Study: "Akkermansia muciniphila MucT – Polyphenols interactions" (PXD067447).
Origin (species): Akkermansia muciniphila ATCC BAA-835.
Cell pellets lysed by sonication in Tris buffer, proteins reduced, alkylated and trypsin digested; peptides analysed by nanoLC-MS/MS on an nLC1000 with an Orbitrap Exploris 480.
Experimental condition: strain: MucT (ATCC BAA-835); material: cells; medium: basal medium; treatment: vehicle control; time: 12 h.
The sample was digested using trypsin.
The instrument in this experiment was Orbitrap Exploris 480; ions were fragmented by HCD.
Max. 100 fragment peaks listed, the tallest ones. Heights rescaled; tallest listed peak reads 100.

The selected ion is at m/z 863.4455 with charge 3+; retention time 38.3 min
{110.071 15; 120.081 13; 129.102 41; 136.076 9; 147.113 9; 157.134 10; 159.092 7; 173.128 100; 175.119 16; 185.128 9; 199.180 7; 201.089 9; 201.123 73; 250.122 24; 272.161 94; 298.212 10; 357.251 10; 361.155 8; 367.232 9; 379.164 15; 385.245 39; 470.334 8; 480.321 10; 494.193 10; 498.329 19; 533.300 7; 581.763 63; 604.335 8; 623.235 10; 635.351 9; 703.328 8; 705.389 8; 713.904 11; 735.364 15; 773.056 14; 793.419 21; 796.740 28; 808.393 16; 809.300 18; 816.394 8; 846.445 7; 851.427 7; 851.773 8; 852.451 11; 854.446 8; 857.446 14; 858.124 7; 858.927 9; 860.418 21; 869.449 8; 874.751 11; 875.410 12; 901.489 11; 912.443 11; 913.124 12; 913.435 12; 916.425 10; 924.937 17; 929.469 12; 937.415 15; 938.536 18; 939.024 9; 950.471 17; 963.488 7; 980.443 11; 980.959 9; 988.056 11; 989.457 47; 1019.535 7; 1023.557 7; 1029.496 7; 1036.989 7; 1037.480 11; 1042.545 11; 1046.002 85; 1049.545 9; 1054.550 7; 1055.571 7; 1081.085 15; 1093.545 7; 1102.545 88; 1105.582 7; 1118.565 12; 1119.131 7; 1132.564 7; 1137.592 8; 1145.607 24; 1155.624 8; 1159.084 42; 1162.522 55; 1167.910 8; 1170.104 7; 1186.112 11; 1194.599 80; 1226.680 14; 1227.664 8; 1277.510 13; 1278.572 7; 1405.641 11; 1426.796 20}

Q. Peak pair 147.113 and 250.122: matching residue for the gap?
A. A gap of 103.009 fits cysteine (C), residue mass 103.009.

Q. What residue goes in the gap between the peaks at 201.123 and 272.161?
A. Gap: 71.038 | Match: alanine (A) | Residue mass: 71.037

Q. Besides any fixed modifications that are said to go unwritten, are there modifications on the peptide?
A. No, there is none to report.

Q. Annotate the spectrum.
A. y1 (147.113); y2 (250.122); y3 (379.164); y4 (494.193); y5 (623.235); y7 (937.415); y9 (1162.522); y9++ (581.763); y11 (1405.641); y11++ (703.328); y13++ (860.418); y14++ (924.937); y15++ (989.457); y16++ (1046.002); y17++ (1102.545); y18++ (1159.084); y18+++ (773.056); y19++ (1194.599); y19+++ (796.740); b2 (201.123); b3 (272.161); b4 (385.245); b5 (498.329); b9 (1055.571); b12 (1426.796); b12++ (713.904); b18++ (1105.582); b19++ (1170.104); y1-H2O (129.102); y3-H2O (361.155); y14-NH3++ (916.425); y15-H2O++ (980.443); y16-H2O++ (1036.989); y16-NH3++ (1037.480); y17-H2O++ (1093.545); b4-H2O (367.232); b5-H2O (480.321); b12-NH3++ (705.389); a2 (173.128); a4 (357.251); a5 (470.334); parent-H2O+++ (857.446); internal-LA-CO (157.134); internal-LA (185.128); internal-LAL (298.212); imm(W) (159.092)

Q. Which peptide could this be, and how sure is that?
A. SLALLLEEWKKDPQKWEDECK (prob. 0.99)